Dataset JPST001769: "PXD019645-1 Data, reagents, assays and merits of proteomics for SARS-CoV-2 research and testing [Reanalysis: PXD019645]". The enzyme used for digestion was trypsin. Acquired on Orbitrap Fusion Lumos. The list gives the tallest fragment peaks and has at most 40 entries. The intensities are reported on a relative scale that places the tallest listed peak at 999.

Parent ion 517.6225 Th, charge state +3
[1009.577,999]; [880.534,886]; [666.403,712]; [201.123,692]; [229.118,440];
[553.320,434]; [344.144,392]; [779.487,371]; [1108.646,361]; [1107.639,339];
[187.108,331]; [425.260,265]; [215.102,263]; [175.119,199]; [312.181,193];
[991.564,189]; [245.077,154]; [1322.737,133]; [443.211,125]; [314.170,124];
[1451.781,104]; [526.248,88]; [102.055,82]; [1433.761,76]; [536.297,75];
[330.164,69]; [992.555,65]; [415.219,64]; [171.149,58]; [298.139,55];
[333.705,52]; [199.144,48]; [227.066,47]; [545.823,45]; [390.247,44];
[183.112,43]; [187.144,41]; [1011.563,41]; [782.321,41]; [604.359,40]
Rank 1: VEDVVETLLQLHR (high, 99%)
Molecular formula: C68H115N19O22; Calculated mass: 1549.8464 Da; Precursor mass error: -0.5 ppm; Share of listed intensity explained: 90%; Backbone bonds with an ion: 11 of 12; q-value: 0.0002; Measured neutral mass: 1549.846 Da
Peak labels: immonium E (102.055) | internal-VV-CO (171.149) | y1 (175.119) | internal-DV-CO (187.108) | internal-VV (199.144) | a2 (201.123) | internal-DV (215.102) | internal-ED-H2O (227.066) | b2 (229.118) | internal-ED (245.077) | internal-DVV (314.170) | internal-VET (330.164) | y5^2+ (333.705) | b3 (344.144) | y6^2+ (390.247) | a4 (415.219) | y3 (425.260) | b4 (443.211) | y4-NH3 (536.297) | y9-H2O^2+ (545.823) | y4 (553.320) | y10^2+ (604.359) | y5 (666.403) | y6 (779.487) | y7 (880.534) | y8-H2O (991.564) | y8-NH3 (992.555) | y8 (1009.577) | y9 (1108.646) | y11 (1322.737) | y12-H2O (1433.761) | y12 (1451.781)